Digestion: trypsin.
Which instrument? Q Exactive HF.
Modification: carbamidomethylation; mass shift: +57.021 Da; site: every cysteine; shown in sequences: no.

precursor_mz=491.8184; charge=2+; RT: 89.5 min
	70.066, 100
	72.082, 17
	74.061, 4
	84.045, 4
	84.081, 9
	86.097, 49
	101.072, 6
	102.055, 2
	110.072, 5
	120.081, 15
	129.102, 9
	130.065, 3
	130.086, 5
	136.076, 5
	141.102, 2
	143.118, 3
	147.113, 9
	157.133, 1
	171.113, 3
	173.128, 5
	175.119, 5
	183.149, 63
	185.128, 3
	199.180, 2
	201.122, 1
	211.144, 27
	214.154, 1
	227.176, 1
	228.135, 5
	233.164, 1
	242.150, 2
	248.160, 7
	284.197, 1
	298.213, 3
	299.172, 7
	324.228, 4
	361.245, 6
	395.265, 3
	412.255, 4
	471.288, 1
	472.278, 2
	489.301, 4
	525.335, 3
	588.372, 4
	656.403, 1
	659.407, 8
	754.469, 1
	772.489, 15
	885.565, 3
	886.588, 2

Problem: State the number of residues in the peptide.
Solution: It has 9 residues.

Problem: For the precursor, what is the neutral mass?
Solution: 981.622 Da, which is the difference m/z − 1.00728 multiplied by 2.

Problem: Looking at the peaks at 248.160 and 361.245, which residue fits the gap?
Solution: For a gap of 113.085, the match is leucine or isoleucine (L/I), with residue mass 113.084.

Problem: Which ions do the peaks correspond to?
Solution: {"147.113": "y1 +K", "248.160": "y2 +T", "361.245": "y3 +L", "489.301": "y4 +Q", "588.372": "y5 +V", "659.407": "y6 +A", "772.489": "y7 +L", "211.144": "b2 +PL", "324.228": "b3 +L", "395.265": "b4 +A", "129.102": "y1-H2O", "130.086": "y1-NH3", "471.288": "y4-H2O", "472.278": "y4-NH3", "183.149": "a2", "143.118": "int AV-CO", "157.133": "int LA-CO", "171.113": "int AV", "185.128": "int LA", "199.180": "int LL-CO", "214.154": "int QL-CO", "227.176": "int LL", "228.135": "int VQ", "242.150": "int QL", "284.197": "int LAV", "298.213": "int LLA", "299.172": "int AVQ", "412.255": "int LAVQ", "70.066": "immonium P", "72.082": "immonium V", "74.061": "immonium T", "84.045": "immonium Q-NH3", "84.081": "immonium K-NH3", "86.097": "immonium L/I", "101.072": "immonium Q"}

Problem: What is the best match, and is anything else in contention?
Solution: PLLAVQLTK
Certainty: 0.99

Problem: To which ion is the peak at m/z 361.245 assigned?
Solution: The ion at m/z 361.245 is y3, corresponding to the last 3 residues (LTK), charge 1+.

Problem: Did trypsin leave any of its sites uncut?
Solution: There are none.